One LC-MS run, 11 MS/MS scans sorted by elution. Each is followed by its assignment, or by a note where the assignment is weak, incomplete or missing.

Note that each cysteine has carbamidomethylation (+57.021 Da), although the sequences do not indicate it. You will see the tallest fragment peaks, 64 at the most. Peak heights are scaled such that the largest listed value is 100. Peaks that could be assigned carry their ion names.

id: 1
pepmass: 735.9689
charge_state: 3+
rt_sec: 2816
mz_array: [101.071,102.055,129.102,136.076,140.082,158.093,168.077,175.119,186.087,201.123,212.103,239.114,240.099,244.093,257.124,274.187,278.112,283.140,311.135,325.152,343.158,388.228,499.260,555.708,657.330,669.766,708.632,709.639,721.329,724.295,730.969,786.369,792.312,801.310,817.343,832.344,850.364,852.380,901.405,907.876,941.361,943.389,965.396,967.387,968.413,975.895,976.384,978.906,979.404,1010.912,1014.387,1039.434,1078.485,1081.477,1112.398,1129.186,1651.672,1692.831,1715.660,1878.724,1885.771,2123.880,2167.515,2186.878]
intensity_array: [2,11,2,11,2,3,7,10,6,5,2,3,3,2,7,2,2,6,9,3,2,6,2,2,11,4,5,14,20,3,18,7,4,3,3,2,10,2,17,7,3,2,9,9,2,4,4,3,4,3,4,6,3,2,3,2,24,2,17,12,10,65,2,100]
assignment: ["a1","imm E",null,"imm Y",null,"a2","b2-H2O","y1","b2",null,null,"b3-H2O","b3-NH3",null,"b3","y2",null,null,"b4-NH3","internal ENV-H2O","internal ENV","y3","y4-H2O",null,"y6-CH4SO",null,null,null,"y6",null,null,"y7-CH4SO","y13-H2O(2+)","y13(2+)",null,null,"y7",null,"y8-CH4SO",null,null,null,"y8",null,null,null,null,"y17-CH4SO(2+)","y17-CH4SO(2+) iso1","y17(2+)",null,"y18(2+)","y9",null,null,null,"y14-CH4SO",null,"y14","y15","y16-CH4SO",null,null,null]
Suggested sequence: QGAAYNENEELDEGM[Oxidation]ENVR with a sodium ion in place of a proton (+21.982 Da) (unlocalised)
Assignment confidence: 90%
Next best: none

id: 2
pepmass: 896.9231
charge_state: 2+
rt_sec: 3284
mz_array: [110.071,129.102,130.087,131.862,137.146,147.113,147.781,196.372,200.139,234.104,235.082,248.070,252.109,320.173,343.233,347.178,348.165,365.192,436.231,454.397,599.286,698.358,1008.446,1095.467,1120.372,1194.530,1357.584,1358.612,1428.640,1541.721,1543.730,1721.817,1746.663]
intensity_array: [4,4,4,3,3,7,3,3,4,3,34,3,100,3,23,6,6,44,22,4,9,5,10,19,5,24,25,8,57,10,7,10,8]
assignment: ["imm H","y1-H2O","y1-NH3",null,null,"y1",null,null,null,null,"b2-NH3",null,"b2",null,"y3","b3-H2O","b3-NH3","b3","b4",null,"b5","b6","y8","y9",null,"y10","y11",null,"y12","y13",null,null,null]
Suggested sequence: NHIAYVSN[Deamidated]ENCFPVK
Assignment confidence: 50%
Next best: NHIAYVSNEN[Deamidated]CFPVK (prob. 45%)

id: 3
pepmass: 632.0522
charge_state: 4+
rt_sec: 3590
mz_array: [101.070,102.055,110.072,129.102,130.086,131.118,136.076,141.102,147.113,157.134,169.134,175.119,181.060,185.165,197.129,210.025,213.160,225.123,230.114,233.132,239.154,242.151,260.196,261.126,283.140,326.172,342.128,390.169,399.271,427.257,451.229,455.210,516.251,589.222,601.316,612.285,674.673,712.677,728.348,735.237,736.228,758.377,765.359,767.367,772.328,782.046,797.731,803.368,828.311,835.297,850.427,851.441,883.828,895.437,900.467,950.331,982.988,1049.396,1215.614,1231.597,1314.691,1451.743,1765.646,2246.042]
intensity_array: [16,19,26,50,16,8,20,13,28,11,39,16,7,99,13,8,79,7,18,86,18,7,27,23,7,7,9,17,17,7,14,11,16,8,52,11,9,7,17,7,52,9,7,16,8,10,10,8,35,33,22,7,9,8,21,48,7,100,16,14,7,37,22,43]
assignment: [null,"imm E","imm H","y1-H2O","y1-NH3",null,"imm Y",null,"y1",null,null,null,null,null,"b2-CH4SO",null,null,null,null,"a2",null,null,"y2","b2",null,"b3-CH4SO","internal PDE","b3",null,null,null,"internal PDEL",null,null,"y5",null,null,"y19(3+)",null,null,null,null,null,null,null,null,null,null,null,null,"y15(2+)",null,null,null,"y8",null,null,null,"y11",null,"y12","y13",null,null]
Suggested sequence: M[Oxidation]LEN[Deamidated]GTYTFHVDTVGNKPDELK
Assignment confidence: 85%
Next best: M[Oxidation]LENGTYTFHVDTVGNKPDELK isolated at M+1 (prob. 5%)
Modified residues: oxidation on M1 and deamidation on N4; Molecular formula: C110H169N27O39S; Mass error: +0.2 ppm; Residues the ladder does not order: M1-L2, N4-Y7, T8-F9, D12-V14, G15-K17, P18-E20

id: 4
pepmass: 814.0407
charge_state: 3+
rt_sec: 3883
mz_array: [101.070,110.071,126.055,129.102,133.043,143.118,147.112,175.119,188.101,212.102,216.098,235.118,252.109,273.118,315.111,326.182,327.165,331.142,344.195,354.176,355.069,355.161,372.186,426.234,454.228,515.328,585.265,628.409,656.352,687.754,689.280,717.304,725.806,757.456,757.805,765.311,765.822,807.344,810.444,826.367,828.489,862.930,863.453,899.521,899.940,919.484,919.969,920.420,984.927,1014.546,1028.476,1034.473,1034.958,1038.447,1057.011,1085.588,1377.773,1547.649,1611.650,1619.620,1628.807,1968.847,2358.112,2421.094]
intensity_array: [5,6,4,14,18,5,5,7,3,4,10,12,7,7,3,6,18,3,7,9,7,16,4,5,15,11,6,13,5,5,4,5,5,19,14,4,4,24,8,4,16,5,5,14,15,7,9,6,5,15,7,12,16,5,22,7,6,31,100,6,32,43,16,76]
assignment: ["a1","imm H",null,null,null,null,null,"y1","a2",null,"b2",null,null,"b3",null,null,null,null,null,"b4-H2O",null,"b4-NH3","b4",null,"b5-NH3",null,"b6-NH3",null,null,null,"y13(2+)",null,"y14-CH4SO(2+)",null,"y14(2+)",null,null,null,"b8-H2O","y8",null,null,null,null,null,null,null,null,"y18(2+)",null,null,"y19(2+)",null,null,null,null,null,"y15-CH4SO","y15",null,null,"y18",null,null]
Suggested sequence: QSGVVMLLPHSM[Oxidation]EGMGPEHSSGR isolated at M+1
Assignment confidence: 45%
Next best: QSGVVMLLPHSMEGM[Oxidation]GPEHSSGR isolated at M+1 (prob. 40%)

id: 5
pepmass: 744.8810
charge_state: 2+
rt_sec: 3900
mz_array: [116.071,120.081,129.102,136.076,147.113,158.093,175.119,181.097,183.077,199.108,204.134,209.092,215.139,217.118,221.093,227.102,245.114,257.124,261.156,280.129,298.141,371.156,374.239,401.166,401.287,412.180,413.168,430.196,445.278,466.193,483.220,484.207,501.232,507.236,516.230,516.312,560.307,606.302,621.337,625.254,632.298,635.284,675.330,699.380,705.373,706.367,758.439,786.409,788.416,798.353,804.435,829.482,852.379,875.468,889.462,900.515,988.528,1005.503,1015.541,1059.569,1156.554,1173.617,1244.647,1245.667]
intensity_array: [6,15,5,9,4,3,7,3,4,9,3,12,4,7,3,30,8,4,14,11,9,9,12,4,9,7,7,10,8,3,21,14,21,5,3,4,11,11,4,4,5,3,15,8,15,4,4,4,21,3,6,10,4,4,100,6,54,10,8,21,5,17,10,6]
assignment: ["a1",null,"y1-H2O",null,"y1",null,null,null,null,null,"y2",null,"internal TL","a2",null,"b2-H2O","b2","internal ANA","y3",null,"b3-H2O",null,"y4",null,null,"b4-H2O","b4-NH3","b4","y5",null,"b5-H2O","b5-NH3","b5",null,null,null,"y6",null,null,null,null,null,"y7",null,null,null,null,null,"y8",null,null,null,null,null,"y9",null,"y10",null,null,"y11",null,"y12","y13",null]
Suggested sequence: [Acetyl]-TTANAVTLDDALGGK
Assignment confidence: 35%
Next best: none

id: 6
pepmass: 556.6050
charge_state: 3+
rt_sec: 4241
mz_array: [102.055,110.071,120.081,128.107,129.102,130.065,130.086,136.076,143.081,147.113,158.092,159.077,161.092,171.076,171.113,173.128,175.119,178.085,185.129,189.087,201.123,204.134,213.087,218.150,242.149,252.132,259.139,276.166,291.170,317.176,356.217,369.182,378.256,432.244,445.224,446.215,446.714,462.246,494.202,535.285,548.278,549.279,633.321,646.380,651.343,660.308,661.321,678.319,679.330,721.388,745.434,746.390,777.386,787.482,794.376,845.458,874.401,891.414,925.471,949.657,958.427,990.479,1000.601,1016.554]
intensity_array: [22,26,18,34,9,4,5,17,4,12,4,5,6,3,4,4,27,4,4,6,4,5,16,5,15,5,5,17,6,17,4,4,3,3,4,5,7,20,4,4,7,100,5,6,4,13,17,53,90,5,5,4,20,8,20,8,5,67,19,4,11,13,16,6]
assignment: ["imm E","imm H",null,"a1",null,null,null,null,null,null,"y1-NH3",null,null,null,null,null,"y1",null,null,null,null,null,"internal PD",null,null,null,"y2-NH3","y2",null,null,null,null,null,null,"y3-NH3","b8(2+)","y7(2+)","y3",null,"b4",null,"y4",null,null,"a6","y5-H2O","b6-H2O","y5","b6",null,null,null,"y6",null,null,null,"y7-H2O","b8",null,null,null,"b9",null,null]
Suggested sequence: [Acetyl]-LELHGSPDVESWTR
Assignment confidence: 85%
Next best: none
Modified residues: acetylation on the N-terminus; Molecular formula: C73H110N20O25; Mass error: -1.2 ppm; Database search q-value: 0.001; Residues the ladder does not order: L1-H4, G5-S6

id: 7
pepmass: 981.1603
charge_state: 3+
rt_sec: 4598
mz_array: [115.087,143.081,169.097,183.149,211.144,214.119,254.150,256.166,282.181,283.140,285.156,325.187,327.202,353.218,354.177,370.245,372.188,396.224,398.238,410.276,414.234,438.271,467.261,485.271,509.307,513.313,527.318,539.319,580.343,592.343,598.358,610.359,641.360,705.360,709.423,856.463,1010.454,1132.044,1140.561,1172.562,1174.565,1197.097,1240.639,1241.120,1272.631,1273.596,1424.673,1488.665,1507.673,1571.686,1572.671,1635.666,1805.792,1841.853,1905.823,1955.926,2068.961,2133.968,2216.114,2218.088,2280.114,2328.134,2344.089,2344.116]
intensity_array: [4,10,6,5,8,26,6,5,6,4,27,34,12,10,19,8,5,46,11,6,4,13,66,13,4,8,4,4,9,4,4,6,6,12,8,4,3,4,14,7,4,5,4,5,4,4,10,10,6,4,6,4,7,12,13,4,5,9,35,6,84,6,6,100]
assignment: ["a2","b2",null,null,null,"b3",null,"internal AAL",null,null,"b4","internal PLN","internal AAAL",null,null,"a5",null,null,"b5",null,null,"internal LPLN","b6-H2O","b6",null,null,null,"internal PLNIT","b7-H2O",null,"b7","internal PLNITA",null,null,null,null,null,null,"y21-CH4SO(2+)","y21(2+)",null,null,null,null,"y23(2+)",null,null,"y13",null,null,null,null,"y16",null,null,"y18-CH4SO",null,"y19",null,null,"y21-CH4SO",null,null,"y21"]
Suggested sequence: AAAALSLPLNITAVM[Oxidation]PLCEHM[Dioxidation]PSGMAVK
Assignment confidence: 20%
Next best: AAAALSLPLNITAVMPLCEHM[Dioxidation]PSGM[Oxidation]AVK (prob. 10%); AAAALSLPLNITAVM[Oxidation]PLCEHMPSGM[Dioxidation]AVK (prob. 5%)

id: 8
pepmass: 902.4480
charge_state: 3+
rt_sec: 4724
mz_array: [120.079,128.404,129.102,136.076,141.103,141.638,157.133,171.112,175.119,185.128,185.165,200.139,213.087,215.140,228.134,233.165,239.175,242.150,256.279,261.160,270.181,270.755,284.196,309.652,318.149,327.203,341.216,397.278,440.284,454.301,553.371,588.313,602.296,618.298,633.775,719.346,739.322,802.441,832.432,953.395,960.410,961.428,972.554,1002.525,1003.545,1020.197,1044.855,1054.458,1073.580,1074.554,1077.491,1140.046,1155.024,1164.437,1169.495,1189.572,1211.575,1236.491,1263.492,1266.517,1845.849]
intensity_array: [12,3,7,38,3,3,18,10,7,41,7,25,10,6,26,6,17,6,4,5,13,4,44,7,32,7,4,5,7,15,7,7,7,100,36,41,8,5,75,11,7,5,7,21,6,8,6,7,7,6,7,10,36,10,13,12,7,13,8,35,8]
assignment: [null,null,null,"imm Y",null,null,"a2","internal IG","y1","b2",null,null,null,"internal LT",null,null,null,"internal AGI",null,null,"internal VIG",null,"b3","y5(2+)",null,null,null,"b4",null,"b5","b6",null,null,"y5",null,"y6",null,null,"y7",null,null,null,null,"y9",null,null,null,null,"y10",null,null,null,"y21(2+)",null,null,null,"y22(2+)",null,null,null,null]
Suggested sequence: ALVIGVYADEEDKNDAGILTPAGW[Dioxidation]R
Assignment confidence: 35%
Next best: none

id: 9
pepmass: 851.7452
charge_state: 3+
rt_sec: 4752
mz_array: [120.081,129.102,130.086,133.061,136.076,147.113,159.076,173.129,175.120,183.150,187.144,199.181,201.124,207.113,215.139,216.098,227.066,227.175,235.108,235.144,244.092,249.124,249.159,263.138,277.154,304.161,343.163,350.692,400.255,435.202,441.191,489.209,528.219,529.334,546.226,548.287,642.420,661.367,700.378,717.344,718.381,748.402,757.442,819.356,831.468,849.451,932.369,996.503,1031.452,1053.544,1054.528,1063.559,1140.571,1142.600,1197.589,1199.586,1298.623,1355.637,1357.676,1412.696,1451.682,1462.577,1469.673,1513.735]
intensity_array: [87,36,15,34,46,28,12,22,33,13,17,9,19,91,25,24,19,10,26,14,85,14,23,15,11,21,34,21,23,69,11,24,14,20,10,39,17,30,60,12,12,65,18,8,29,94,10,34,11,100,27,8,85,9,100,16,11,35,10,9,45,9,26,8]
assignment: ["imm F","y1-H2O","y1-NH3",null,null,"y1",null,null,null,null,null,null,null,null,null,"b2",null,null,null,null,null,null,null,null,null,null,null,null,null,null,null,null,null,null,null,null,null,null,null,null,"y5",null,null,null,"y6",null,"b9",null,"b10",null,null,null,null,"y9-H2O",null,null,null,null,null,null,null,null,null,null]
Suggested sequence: QSLDEAACGVFTNSEILW[Oxidation]QQIK
Assignment confidence: 35%
Next best: none

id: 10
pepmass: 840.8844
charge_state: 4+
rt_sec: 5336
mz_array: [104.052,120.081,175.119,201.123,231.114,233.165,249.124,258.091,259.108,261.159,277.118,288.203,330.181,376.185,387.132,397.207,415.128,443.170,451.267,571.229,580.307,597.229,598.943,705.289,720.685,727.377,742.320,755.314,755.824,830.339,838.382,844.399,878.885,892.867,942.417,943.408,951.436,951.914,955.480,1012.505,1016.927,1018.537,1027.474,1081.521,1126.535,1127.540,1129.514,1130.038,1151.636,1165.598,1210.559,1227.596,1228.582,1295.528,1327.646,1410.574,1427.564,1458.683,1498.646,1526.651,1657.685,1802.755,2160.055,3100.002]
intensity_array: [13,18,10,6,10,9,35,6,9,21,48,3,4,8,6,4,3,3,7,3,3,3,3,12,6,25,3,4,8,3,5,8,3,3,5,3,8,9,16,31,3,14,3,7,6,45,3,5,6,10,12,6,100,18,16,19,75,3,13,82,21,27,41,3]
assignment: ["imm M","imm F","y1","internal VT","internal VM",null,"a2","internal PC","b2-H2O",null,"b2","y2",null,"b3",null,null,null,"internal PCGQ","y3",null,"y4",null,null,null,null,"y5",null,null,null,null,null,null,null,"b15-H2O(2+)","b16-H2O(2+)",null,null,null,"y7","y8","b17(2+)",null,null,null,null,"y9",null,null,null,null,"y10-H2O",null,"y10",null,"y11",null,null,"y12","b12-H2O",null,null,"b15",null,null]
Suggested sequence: EFVPCGQWM[Oxidation]HIDATNVMVTN[Deamidated]GIDFEYLR isolated at M+1
Assignment confidence: 90%
Next best: none
Modified residues: oxidation on M9 and deamidation on N20; Molecular formula: C149H219N37O46S3; Residues the ladder does not order: E1-F2, P4-N15, I22-D23

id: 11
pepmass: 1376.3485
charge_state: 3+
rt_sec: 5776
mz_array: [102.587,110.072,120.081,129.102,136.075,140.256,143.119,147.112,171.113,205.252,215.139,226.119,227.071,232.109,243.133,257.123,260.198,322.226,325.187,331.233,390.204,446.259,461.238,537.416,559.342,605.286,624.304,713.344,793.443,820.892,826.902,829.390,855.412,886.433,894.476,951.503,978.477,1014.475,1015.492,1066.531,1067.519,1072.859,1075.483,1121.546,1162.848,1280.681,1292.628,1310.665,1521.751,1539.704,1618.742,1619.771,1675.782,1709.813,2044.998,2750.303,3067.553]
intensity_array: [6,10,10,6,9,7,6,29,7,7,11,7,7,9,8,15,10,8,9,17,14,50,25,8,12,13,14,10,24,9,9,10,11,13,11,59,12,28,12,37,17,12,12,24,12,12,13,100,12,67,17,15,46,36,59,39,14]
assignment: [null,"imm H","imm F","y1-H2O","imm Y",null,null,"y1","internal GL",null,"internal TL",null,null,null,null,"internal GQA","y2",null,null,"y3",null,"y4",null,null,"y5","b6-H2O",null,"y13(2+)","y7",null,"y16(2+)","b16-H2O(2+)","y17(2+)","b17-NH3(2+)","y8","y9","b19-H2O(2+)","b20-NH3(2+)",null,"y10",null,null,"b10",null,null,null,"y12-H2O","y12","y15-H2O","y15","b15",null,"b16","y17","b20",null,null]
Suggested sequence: SGTLTYESVHQTTNVGLGQALCVGLGGDPFN[Deamidated]GTSFIDALK isolated at M+1
Assignment confidence: 90%
Next best: none
Modified residues: deamidation on N31; Molecular formula: C180H281N47O62S; Residues the ladder does not order: S1-H10, Q11-V15, L17-A20, L21-V23, P29-F30, S34-F35

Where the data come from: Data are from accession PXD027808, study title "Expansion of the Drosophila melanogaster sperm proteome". Sampled organism(s): Drosophila melanogaster. Sample details: strain: w1118; material: sperm from seminal vesicles; time: 7 days old; medium: cornmeal medium. The enzyme used for digestion was trypsin. The mass spectrometer used for acquisition was Q Exactive.